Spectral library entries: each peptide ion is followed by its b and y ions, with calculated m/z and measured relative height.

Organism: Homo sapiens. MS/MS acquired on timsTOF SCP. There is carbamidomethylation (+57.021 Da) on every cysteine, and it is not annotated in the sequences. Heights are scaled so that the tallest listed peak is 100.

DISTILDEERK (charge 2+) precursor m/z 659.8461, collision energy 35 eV
229.118 57 b2
303.214 80 y2
417.198 100 b4
530.282 36 b5
561.299 75 y4
676.326 95 y5
789.410 34 y6
902.494 52 y7

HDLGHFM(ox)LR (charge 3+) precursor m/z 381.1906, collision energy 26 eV
253.093 45 b2
280.632 53 b5 2+
366.177 92 b3
423.199 100 b4
435.238 64 y3
582.307 59 y4
719.366 31 y5

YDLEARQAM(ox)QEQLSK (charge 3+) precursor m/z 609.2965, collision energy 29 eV
279.098 72 b2
347.229 78 y3
392.182 64 b3
521.224 26 b4
547.750 96 b9 2+
604.330 57 y5
617.814 93 y10 2+
653.333 75 y11 2+
676.301 76 b11 2+
717.854 70 y12 2+
732.389 45 y6
748.362 40 b6
774.396 100 y13 2+
831.909 81 y14 2+
876.421 40 b7
947.458 53 b8

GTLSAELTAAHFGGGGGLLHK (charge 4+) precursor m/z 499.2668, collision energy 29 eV
284.172 67 y2
559.272 72 b6
611.328 100 y13 2+
661.852 56 y14 2+
782.915 54 y16 2+
795.447 29 y9
942.516 23 y10

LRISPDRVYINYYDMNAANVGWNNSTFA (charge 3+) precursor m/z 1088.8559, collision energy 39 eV
338.171 43 y3
425.203 56 y4
470.309 44 b4
539.246 29 y5
550.814 47 b9 2+
607.356 100 b10 2+
653.289 42 y6
664.378 43 b11 2+
745.909 38 b12 2+
839.368 49 y7
884.954 45 b14 2+
896.390 58 y8
950.475 55 b15 2+
995.458 47 y9
1007.496 76 b16 2+
1043.015 53 b17 2+
1078.533 61 b18 2+
1109.501 31 y10
1135.555 47 b19 2+
1185.089 49 b20 2+
1213.600 37 b21 2+
1251.575 49 y12
1292.090 47 y22 2+
1306.639 61 b22 2+
1363.661 10 b23 2+
1365.618 19 y13
1420.682 55 b24 2+
1514.722 35 b26 2+